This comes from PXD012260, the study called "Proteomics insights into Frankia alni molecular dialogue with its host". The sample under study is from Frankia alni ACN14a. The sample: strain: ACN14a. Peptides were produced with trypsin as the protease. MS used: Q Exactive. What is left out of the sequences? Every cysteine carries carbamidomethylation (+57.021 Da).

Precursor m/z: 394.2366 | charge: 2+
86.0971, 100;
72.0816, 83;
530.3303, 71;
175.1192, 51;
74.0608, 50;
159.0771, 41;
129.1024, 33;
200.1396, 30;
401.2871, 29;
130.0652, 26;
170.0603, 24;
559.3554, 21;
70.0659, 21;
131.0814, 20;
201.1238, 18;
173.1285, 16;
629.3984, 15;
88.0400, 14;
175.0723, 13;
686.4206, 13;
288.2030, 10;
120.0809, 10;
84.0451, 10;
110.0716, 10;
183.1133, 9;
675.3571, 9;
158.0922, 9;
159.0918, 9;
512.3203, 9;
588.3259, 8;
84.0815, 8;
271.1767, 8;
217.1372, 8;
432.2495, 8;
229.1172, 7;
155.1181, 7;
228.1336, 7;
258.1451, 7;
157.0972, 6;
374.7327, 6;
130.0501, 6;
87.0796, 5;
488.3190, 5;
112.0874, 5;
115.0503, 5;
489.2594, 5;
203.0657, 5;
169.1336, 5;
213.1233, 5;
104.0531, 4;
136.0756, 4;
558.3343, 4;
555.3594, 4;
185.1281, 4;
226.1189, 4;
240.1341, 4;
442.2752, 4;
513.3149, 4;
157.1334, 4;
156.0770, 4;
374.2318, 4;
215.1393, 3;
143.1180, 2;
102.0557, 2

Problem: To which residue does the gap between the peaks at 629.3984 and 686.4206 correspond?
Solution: The match is glycine (G): gap 57.0222, residue mass 57.0215.

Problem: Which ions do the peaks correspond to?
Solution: 175.1192 y1 | 288.2030 y2 | 401.2871 y3 | 530.3303 y4 | 629.3984 y5 | 686.4206 y6 | 159.0771 b2 | 258.1451 b3 | 158.0922 y1-NH3 | 271.1767 y2-NH3 | 512.3203 y4-H2O | 240.1341 b3-H2O | 74.0608 a1 | 131.0814 a2 | 129.1024 int GV-CO | 157.0972 int GV | 201.1238 int VE-CO | 229.1172 int VE | 72.0816 imm. V | 84.0451 imm. E-H2O | 86.0971 imm. L/I | 102.0557 imm. E | 112.0874 imm. R-NH3

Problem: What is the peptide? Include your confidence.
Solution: TGVELLR
Conf.: secure

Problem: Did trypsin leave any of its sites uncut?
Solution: There are none.

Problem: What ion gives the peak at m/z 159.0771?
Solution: What appears at m/z 159.0771 is b2, namely the first 2 residues (TG), charge 1+.